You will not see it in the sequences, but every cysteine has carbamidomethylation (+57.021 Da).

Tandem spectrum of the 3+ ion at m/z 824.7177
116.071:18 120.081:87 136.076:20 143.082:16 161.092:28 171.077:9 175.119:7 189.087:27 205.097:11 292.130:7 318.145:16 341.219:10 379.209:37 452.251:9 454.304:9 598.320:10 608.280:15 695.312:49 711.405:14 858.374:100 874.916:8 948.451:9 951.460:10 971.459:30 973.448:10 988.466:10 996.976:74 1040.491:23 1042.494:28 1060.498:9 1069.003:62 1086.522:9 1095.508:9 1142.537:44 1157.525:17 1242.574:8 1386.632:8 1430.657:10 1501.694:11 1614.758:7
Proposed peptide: none found
Measured neutral mass: 2471.131 Da

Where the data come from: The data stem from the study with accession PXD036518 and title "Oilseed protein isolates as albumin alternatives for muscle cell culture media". Protein digestion was performed with trypsin. Acquisition details: instrument Orbitrap Exploris 480, fragmentation HCD.